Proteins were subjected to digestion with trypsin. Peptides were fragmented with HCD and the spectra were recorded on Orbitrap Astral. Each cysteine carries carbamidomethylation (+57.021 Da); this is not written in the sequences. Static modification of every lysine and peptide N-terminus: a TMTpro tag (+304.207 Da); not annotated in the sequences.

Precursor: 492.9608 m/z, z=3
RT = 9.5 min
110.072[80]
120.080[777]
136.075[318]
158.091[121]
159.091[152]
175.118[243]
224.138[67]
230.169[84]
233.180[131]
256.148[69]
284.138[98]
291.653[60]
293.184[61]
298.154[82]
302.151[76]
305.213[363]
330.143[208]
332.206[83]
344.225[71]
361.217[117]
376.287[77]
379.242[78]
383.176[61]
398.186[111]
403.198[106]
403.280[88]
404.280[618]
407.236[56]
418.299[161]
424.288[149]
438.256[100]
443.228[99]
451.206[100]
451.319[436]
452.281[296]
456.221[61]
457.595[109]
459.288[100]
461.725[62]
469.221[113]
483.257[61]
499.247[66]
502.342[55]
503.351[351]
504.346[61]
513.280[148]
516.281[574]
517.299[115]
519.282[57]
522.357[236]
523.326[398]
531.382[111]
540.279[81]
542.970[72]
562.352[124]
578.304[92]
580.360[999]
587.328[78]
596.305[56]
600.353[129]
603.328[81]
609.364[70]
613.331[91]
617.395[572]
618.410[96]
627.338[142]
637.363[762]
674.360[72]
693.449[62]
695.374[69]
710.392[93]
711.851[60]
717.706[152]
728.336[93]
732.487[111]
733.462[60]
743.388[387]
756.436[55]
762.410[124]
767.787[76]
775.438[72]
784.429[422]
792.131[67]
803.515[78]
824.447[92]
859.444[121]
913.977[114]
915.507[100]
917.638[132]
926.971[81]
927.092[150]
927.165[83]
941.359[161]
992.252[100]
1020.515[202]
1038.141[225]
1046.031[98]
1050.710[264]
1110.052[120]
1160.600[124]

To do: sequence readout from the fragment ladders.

Precursor m/z 492.9608 at 3+ works out to 1475.861 Da neutral mass.

From the C-terminus, the y series, with water plus one proton (19.018) as its origin:
y1 451.319: +432.301 = K(+304.21)
y2 580.360: +129.041 = E
y3 693.449: +113.089 = L/I
The last y ion falls 783.42 short of MH+, which corresponds to unidentified residues

Start at 1.007 (a proton) and follow the b series from the N-terminus:
b1 452.281: +451.274 = F with the terminal +304.21
b3 637.363: +185.082 = a gap (could be A + N, or G + Q, in either order)
b4 784.429: +147.066 = F
Going from the last b ion to the whole peptide (MH+ minus water): 674.43 = unidentified residues

Together the steps give F[185.082 Da]FLEK, with each open stretch written as its mass. Each L may be isoleucine.

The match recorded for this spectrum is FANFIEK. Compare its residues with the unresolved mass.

The gap of 185.082 is AN, calculated 185.080.
Peptide mass: 1475.863 Da (calculated).

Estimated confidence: 0.99
Peaks accounted for: 451.32 -> y(1), 580.36 -> y(2), 693.45 -> y(3), 452.28 -> b(1), 637.36 -> b(3), 784.43 -> b(4), 562.35 -> y(2)-H2O, 424.29 -> a(1), 609.36 -> a(3), 756.44 -> a(4), 120.08 -> immonium F, 305.21 -> tag ion